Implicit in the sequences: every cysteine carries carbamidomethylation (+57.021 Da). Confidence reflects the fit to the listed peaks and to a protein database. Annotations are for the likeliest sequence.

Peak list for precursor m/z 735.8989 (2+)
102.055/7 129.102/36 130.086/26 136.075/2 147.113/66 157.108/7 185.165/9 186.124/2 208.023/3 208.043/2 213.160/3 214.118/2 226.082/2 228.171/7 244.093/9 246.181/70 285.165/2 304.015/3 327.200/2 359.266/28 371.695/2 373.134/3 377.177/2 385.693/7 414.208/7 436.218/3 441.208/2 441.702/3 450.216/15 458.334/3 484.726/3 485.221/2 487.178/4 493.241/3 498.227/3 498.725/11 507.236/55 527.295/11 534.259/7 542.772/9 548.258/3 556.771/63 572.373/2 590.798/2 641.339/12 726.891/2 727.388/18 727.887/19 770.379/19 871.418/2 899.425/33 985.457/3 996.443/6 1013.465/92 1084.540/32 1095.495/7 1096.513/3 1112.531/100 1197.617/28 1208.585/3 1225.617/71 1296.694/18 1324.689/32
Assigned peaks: [(102.055, "imm. E"), (129.102, "y1-H2O"), (130.086, "y1-NH3"), (147.113, "y1"), (185.165, "VI-CO internal"), (186.124, "NV-CO internal"), (213.160, "VI internal"), (214.118, "NV internal"), (226.082, "NE-H2O internal"), (228.171, "y2-H2O"), (244.093, "NE internal"), (246.181, "y2"), (285.165, "b2"), (327.200, "NVI internal"), (359.266, "y3"), (373.134, "NEE internal"), (377.177, "b6-NH3++"), (385.693, "b6++"), (414.208, "b3"), (441.208, "b7-H2O++"), (441.702, "b7-NH3++"), (450.216, "b7++"), (458.334, "y4"), (487.178, "NEEN internal"), (498.227, "b8-H2O++"), (498.725, "b8-NH3++"), (507.236, "b8++"), (527.295, "b4"), (548.258, "b9-NH3++"), (556.771, "b9++"), (572.373, "y5"), (641.339, "b5"), (726.891, "precursor-H2O++"), (727.388, "precursor-NH3++"), (727.887, "precursor-NH3++ iso1"), (770.379, "b6"), (899.425, "b7"), (996.443, "b8-NH3"), (1013.465, "b8"), (1084.540, "a9"), (1095.495, "b9-NH3"), (1112.531, "b9"), (1197.617, "a10"), (1208.585, "b10-NH3"), (1225.617, "b10"), (1296.694, "y11-H2O"), (1324.689, "b11")]
Peptide call: RQEINEENVIVK - 0.99
Modifications: none | Formula: C62H107N19O22 | Calculated monoisotopic mass: 1469.7838 Da | Precursor error: -0.4 ppm | Share of listed intensity explained: 95% | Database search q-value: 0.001 | Residues whose order the peaks leave open: R1-Q2

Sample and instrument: Cleavage enzyme: trypsin. The spectra come from Q Exactive HF, and fragmentation was by HCD.